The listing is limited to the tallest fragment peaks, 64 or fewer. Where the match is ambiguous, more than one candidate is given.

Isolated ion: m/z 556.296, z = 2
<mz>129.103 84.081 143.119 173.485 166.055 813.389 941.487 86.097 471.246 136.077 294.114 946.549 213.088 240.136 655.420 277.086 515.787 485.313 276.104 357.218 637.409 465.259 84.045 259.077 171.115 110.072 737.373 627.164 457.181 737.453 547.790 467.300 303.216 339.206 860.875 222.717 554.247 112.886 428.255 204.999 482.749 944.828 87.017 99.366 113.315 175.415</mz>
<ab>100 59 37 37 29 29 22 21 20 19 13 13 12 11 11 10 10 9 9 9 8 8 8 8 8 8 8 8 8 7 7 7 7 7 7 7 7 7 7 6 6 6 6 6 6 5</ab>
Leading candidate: GLKEKVYQM(+15.99)
How sure: 99%
Modified residues: oxidation on M9
Monoisotopic mass: 1110.5743 Da
Bonds covered: 6 of 8
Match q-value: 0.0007
From protein: Receptor-interacting serine/threonine-protein kinase 1 (RIPK1, Q13546)
Protein's organism: Homo sapiens
Neutral mass: 1110.577 Da
Order not fixed by the main ion series: G1-L2, K5-V6
Matched peaks:
immonium K-NH3	84.08
a2	143.12
y1	166.06
y6	813.39
y7	941.49
immonium L/I	86.10
y7++	471.25
immonium Y	136.08
y2	294.11
b8	946.55
b6	655.42
y2-NH3	277.09
internal KEKV	485.31
y2-H2O	276.10
internal EKV	357.22
b6-H2O	637.41
b8-NH3++	465.26
immonium E-H2O	84.05
b2	171.12
y3	457.18
precursor-NH3++	547.79
internal EKV-H2O	339.21
b4	428.26

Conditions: The specimen is from Homo sapiens. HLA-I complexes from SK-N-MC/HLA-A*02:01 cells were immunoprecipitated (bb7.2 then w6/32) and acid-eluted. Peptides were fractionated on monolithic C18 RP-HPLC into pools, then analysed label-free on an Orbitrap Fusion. Conditions of this sample: run type: fraction series; strain: SK-N-MC expressing HLA-A*02:01; material: cells; health: Ewing sarcoma; treatment: interferon gamma; dose: 100 IU/mL; time: 24 h; extract: HLA class I peptides (bb7.2 immunoprecipitation); fraction: 5. The analysis was done without digesting the sample with a protease. The measurements used Orbitrap Fusion as the mass spectrometer and HCD for fragmentation.